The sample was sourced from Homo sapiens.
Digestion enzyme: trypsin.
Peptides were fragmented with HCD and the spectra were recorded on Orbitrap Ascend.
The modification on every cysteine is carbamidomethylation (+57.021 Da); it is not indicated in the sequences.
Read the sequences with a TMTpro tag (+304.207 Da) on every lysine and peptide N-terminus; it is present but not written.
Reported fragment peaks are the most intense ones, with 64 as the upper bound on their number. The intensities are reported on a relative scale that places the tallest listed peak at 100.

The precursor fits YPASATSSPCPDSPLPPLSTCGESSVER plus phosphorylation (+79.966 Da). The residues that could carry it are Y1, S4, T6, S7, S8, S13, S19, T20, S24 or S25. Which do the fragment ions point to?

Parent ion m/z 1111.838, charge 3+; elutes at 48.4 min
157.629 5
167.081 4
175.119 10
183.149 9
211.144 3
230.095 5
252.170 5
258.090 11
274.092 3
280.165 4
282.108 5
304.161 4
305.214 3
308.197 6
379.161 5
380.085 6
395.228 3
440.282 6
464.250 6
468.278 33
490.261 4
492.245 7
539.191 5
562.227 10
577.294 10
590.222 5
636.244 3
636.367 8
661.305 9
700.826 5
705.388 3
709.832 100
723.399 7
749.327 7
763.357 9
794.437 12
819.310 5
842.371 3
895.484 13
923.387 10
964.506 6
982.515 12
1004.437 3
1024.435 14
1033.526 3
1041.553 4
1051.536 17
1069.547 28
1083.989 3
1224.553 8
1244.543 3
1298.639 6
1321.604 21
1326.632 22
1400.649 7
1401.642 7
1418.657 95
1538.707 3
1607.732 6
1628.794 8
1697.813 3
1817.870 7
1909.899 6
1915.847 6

Placement on S13 fits y18++ at 1004.437, b8 at 1069.547 and b10 at 1326.632; placement on S8 does not. b7 at 982.515, b8 at 1069.547 and b10 at 1326.632 can be matched with the modification on S13, but not with it on S7. The observation of y13++ at 709.832, y12 at 1321.604 and y13 at 1418.657 is consistent with S13 and inconsistent with S19. The peptide is YPASATSSPCPDS[+79.9663]PLPPLSTCGESSVER; the site is S13.

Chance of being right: 99%
Matched peaks: 175.119 (y1), 304.161 (y2), 490.261 (y4), 577.294 (y5), 763.357 (y7), 923.387 (y8), 1024.435 (y9), 1224.553 (y11), 1321.604 (y12), 661.305 (y12++), 1418.657 (y13), 709.832 (y13++), 1628.794 (y15), 1004.437 (y18++), 468.278 (b1), 636.367 (b3), 723.399 (b4), 794.437 (b5), 895.484 (b6), 982.515 (b7), 1069.547 (b8), 1326.632 (b10), 1538.707 (b12), 1915.847 (b15), 1400.649 (y13-H2O), 1401.642 (y13-NH3), 700.826 (y13-H2O++), 1697.813 (y16-H3PO4), 1909.899 (y18-H3PO4), 1083.989 (y20-H3PO4++), 705.388 (b4-H2O), 964.506 (b7-H2O), 1051.536 (b8-H2O), 1607.732 (b13-H3PO4), 1817.870 (b15-H3PO4), 440.282 (a1), 1041.553 (a8), 1298.639 (a10), 183.149 (PL-CO internal), 211.144 (PL internal), 230.095 (PC-CO internal), 258.090 (PC internal), 308.197 (PLP internal), 380.085 (PDS[+79.9663] internal), 395.228 (PPLS internal), 590.222 (PDS[+79.9663]PL internal), 305.214 (cleaved tag)